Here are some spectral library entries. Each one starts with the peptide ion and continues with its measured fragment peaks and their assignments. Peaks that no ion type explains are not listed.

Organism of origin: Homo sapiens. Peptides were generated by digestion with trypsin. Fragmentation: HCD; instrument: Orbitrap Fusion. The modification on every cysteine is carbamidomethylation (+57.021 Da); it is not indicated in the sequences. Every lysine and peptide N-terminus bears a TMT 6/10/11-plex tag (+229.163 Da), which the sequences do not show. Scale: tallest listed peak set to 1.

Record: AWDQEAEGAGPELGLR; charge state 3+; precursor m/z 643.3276
155.081|0.176 <GP internal>
158.093|0.076 <y1-NH3>
169.061|0.042 <EG-H2O internal>
173.092|0.077 <EA-CO internal>
175.119|0.289 <y1>
183.075|0.056 <EA-H2O internal>
187.071|0.093 <EG internal>
199.107|0.076 <PE-CO internal>
201.086|0.164 <EA internal>
227.103|0.153 <PE internal>
230.171|0.167 <intact tag>
240.098|0.072 <QE-H2O internal>
244.092|0.041 <DQ internal>
258.108|0.152 <QE internal>
273.212|0.048 <a1>
284.123|0.166 <GPE internal>
288.201|0.040 <y2>
301.206|0.251 <b1>
328.198|0.051 <y3-NH3>
342.705|0.152 <y6^2>
345.223|0.188 <y3>
397.209|0.060 <GPEL internal>
441.282|0.076 <y4-NH3>
458.307|0.351 <y4>
487.285|0.252 <b2>
569.335|0.042 <y5-H2O>
587.347|0.159 <y5>
602.311|1.000 <b3>
684.400|0.391 <y6>
702.369|0.113 <a4>
724.397|0.046 <y7-NH3>
730.371|0.749 <b4>
741.424|0.733 <y7>
812.466|0.166 <y8>
831.419|0.174 <a5>
842.391|0.077 <b5-NH3>
859.411|0.545 <b5>
869.480|0.597 <y9>
902.449|0.042 <a6>
930.448|0.157 <b6>
980.504|0.085 <y10-H2O>
998.522|0.261 <y10>
1069.564|0.141 <y11>
1116.516|0.066 <b8>
ID confidence: 99%

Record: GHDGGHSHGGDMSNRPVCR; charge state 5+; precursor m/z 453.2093
133.043|0.107 <Imm-C(cam)>
167.093|0.151 <GH-CO internal>
175.118|0.484 <y1>
195.088|0.165 <GH internal>
197.104|0.217 <HS-CO internal>
212.629|0.637 <b2^2>
219.081|0.093 <MS internal>
225.096|0.262 <HS internal>
230.077|0.156 <DGG internal>
230.170|0.192 <intact tag>
252.108|0.086 <GGH internal>
259.197|0.092 <a1>
270.142|0.240 <b3^2>
282.120|0.093 <GHS internal>
287.190|0.342 <b1>
298.655|0.193 <b4^2>
318.123|0.090 <y2-NH3>
339.142|0.227 <GGHS internal>
367.137|0.109 <HDGG internal>
395.692|0.313 <b6^2>
396.255|0.098 <a2>
415.184|0.103 <b11^3>
415.517|0.140 <b11^3 13C>
424.250|0.238 <b2>
430.202|0.236 <b7-H2O^2>
439.211|0.114 <b7^2>
444.727|0.207 <y7^2>
462.544|0.110 <y12^3>
462.878|0.114 <y12^3 13C>
510.247|0.593 <y8^2>
531.272|0.575 <y4>
539.276|0.266 <b3>
596.277|0.353 <y10^2>
622.272|0.152 <b11^2>
624.782|1.000 <y11^2>
653.318|0.406 <b5>
693.308|0.163 <y12^2>
736.833|0.258 <y13^2>
784.384|0.103 <y6-NH3>
871.419|0.144 <y7-NH3>
ID confidence: 99%

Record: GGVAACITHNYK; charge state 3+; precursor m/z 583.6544
133.043|0.246 <Imm-C(cam)>
136.075|0.110 <Imm-Y>
230.169|1.000 <intact tag>
344.210|0.065 <b2>
376.274|0.623 <y1>
395.724|0.071 <y4^2>
415.288|0.052 <a3>
443.277|0.108 <b3>
514.324|0.281 <b4>
539.339|0.279 <y2>
557.355|0.143 <a5>
585.353|0.400 <b5>
636.352|0.054 <y3-NH3>
653.379|0.388 <y3>
717.392|0.143 <a6>
745.382|0.412 <b6>
790.440|0.141 <y4>
858.467|0.093 <b7>
891.480|0.092 <y5>
941.503|0.077 <b8-H2O>
959.504|0.142 <b8>
ID confidence: 99%

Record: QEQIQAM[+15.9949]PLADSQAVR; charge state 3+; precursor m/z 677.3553
158.092|0.035 <y1-NH3>
172.107|0.032 <QA-CO internal>
175.118|0.235 <y1>
183.149|0.204 <PL-CO internal>
200.103|0.063 <QA internal>
211.143|0.091 <PL internal>
219.079|0.034 <AM[+15.9949] internal>
230.169|0.169 <intact tag>
242.149|0.076 <QI internal>
282.180|0.031 <PLA internal>
287.134|0.031 <SQA internal>
345.223|0.040 <y3>
358.228|0.122 <b1>
397.208|0.053 <PLAD internal>
487.270|0.253 <b2>
560.313|0.384 <y5>
587.335|0.085 <a3>
597.317|0.028 <b3-H2O>
615.328|1.000 <b3>
656.022|0.107 <prec-CH4SO^3>
656.355|0.153 <prec-CH4SO^3 13C>
675.339|0.151 <y6>
700.416|0.089 <a4>
728.412|0.479 <b4>
746.377|0.385 <y7>
828.478|0.054 <a5>
856.471|0.253 <b5>
859.466|0.168 <y8>
910.483|0.030 <b6-NH3>
927.509|0.195 <b6>
938.496|0.035 <y9-H2O>
956.514|0.866 <y9>
1039.555|0.096 <y10-CH4SO>
1074.532|0.050 <b7>
1110.591|0.098 <y11-CH4SO>
ID confidence: 99%

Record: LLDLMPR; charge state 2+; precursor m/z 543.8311
157.108|0.022 <y1-H2O>
158.092|0.099 <y1-NH3>
175.119|0.209 <y1>
229.118|0.014 <LD internal>
230.170|0.440 <intact tag>
255.145|0.568 <y2-NH3>
272.171|0.228 <y2>
315.258|0.147 <a1>
342.202|0.056 <LDL internal>
343.253|0.232 <b1>
386.184|0.051 <y3-NH3>
403.208|0.061 <y3>
428.338|0.017 <a2>
456.338|0.112 <b2>
516.295|0.796 <y4>
571.364|1.000 <b3>
614.299|0.026 <y5-NH3>
631.317|0.055 <y5>
656.454|0.046 <a4>
684.449|0.424 <b4>
744.409|0.119 <y6>
787.494|0.048 <a5>
815.488|0.151 <b5>
ID confidence: 99%